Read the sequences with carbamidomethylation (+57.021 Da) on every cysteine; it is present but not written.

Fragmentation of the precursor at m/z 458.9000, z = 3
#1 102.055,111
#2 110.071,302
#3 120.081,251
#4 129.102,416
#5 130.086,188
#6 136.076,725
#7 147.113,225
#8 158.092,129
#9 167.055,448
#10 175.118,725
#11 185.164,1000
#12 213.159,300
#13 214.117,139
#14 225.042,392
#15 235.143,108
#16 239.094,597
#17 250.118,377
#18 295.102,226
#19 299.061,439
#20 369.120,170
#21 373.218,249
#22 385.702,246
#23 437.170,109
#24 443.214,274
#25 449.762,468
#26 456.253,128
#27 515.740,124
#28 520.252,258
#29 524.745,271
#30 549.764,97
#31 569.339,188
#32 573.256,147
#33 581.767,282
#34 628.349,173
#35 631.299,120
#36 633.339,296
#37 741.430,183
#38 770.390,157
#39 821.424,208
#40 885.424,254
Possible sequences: {"IVNYN[Deamidated]HIM[Oxidation]PTR": "almost certain"}
PTMs: deamidation on N5 and oxidation on M8; Elemental formula: C60H95N17O18S; Calculated mass: 1373.6762 Da; Intensity explained: 58%; Cleavages seen: 9 of 10; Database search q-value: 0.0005; Species: Marchantia polymorpha; Observed mass: 1373.678 Da; Residues the ladder does not order: P9-T10
Identified fragments: {"110.07": "immonium H", "136.08": "immonium Y", "158.09": "y1-17", "175.12": "y1", "185.16": "a2", "213.16": "b2", "214.12": "internal VN", "373.22": "y3", "385.70": "y6^2", "443.21": "y7^2", "456.25": "y4-64", "515.74": "y8-18^2", "520.25": "y4", "524.75": "y8^2", "549.76": "y9-64^2", "569.34": "y5-64", "573.26": "y9-17^2", "581.77": "y9^2", "631.30": "y10^2", "633.34": "y5", "770.39": "y6", "821.42": "y7-64", "885.42": "y7"}

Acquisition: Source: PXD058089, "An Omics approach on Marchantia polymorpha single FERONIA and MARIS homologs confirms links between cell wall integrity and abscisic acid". Organism: Marchantia polymorpha. Sample details: run type: fraction series; material: thallus with rhizoids; pooled conditions: Tak-1, Tak-2, Mpfer-1, Mpmri-1; extract: strong cation exchange fractionation; fraction: SCX fraction 8. Protease: trypsin. Run on Q Exactive Plus, fragmented with HCD.